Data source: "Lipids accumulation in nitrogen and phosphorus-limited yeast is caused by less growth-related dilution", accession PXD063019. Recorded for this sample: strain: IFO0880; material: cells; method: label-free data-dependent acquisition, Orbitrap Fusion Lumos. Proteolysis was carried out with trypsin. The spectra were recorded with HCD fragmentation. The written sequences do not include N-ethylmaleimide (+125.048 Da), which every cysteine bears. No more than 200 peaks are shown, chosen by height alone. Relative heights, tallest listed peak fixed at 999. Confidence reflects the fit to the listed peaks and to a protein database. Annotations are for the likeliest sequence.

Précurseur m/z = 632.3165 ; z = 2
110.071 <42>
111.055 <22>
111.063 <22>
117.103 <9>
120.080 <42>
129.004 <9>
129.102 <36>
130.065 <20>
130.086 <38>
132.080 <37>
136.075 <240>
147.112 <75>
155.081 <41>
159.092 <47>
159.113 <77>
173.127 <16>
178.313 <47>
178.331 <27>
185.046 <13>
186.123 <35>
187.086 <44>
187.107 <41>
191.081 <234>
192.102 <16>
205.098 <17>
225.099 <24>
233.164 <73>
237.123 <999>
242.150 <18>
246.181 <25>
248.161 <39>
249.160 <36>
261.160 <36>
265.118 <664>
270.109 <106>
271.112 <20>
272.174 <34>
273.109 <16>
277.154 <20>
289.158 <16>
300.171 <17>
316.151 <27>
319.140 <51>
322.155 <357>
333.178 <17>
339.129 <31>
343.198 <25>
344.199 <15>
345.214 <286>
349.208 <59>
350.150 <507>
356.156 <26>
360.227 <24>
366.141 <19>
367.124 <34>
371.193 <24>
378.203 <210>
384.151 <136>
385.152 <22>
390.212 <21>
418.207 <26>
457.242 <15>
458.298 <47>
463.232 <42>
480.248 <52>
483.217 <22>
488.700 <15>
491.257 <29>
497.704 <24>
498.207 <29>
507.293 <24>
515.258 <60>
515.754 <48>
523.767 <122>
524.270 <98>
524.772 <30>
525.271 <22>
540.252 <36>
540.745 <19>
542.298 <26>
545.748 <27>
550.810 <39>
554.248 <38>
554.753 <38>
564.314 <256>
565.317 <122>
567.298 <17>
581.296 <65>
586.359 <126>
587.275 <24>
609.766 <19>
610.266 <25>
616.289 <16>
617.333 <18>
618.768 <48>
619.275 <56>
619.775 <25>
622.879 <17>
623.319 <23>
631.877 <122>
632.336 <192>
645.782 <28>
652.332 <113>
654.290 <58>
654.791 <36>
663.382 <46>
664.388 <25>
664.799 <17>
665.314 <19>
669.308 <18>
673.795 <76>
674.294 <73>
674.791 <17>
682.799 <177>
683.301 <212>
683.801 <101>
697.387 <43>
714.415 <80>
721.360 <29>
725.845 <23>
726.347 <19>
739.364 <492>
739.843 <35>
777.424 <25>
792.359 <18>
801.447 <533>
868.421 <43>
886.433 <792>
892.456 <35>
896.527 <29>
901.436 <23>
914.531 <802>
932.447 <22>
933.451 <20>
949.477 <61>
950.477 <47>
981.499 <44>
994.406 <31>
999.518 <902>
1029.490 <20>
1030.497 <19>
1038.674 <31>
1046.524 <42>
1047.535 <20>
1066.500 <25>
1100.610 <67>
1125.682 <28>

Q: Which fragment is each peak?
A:
mz,ion
120.080,imm. F
129.102,y1-H2O
130.086,y1-NH3
136.075,imm. Y
147.112,y1
233.164,internal-LF-CO
237.123,a2
248.161,y2
249.160,internal-YL-CO
261.160,internal-LF
265.118,b2
277.154,internal-YL
349.208,y3
378.203,b3
480.248,y4
491.257,y9-H2O++
581.296,y5
623.319,p-H2O++
652.332,y6
721.360,y7-H2O
739.364,y7
868.421,y8-H2O
886.433,y8
981.499,y9-H2O
999.518,y9

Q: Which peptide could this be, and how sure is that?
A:
1. TYLFSATMTTK: 0.99
Further peaks fit a co-eluting peptide: SVEM[Oxidation]HHEQLEAGLPGDNVGFNVK, 4+, precursor 631.55. Ions: b2 187.107, y2 246.181, b3 316.151, y4 507.293, y5 564.314, y6 663.382, y7 777.424, y8 892.456, y9 949.477, b8 994.406, y10 1046.524